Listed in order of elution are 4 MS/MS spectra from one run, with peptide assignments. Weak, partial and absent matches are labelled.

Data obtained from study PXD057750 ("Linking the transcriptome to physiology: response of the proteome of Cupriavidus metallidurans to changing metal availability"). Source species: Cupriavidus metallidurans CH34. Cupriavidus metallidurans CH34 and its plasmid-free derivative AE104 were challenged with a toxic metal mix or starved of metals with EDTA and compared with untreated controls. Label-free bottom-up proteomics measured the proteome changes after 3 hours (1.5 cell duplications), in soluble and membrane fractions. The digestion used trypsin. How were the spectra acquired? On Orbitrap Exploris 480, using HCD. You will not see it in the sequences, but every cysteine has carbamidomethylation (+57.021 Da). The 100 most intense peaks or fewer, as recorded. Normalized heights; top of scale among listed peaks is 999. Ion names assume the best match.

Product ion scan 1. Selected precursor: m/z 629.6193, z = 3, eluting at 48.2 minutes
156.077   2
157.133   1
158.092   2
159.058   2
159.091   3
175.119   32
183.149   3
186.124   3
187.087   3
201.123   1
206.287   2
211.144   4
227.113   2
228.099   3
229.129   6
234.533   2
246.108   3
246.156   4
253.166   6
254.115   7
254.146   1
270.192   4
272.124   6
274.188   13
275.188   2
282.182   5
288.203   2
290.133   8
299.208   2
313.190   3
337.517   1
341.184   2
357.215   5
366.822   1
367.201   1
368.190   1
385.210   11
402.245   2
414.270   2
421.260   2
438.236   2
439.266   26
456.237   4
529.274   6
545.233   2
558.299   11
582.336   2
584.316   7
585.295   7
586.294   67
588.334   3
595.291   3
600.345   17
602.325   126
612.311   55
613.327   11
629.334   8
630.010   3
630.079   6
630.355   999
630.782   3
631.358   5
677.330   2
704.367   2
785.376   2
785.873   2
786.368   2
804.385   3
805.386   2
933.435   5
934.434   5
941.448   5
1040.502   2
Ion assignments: y1 +R = 175.119, y2 +V = 274.188, y8 = 804.385, y9 +H = 941.448, y10 +V = 1040.502, y14²⁺ = 677.330, y16²⁺ +TD = 785.376, y1-NH3 = 158.092, y6-H2O = 586.294, a2 = 290.133, int. EAA-H2O = 254.115, int. EAA = 272.124, immonium W = 159.091, y2 isotope = 275.188, y16²⁺ isotope = 785.873, y16²⁺ 2nd isotope = 786.368, y8 isotope = 805.386
Match: MWTDAGGQVHEAASGDVR, probability 85%
Chemical formula: C78H119N25O28S
Precursor mass error: -0.9 ppm
Matched intensity: 10%

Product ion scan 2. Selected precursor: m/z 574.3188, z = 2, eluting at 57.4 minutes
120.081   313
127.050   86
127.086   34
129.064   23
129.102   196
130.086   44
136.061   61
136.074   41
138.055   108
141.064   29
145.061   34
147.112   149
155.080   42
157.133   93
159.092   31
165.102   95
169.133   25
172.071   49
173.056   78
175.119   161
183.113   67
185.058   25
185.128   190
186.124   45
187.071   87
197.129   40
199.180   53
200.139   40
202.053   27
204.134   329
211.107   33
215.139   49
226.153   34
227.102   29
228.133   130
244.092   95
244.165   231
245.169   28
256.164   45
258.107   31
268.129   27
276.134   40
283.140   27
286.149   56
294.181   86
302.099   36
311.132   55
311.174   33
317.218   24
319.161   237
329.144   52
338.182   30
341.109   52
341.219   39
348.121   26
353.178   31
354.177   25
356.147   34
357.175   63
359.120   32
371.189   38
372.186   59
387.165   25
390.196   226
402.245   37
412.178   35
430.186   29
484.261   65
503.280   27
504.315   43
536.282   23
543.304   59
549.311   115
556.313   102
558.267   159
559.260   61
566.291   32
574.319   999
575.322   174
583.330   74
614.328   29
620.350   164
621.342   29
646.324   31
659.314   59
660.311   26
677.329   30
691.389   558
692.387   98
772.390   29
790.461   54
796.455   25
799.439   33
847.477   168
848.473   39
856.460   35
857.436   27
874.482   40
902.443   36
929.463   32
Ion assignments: -
Match: no confident match

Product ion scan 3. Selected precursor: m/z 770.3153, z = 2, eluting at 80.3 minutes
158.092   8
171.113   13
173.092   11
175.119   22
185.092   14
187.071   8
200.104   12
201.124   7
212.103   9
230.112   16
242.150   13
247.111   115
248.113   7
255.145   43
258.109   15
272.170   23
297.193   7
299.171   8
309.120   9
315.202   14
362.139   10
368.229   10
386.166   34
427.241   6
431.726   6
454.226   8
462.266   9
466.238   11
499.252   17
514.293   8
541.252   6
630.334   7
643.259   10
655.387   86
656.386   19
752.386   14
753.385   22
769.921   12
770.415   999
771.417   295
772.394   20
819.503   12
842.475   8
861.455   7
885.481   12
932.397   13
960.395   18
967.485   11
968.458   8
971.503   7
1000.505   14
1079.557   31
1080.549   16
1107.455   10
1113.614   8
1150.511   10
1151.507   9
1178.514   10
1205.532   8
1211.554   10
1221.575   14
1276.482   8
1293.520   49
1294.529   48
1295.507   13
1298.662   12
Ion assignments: -
Match: no peptide assigned

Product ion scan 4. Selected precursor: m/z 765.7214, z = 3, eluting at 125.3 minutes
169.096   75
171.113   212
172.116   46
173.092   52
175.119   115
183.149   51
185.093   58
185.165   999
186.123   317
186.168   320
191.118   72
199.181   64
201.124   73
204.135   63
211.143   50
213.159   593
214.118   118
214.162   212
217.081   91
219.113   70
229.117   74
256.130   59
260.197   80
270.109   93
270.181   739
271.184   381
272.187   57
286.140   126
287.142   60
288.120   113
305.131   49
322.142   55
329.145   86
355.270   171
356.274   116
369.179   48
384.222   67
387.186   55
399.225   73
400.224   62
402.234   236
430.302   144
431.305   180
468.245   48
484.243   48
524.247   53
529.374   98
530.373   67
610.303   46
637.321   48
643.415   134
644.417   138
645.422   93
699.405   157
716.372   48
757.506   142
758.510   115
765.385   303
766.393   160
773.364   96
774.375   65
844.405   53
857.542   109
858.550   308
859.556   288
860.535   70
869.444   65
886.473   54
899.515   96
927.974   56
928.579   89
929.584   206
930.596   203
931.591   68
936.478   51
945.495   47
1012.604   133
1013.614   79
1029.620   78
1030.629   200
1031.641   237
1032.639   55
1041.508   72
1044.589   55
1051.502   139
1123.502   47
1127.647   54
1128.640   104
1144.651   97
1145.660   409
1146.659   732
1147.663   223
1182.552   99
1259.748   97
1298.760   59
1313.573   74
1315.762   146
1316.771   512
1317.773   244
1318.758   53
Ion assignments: -
Match: no reliable match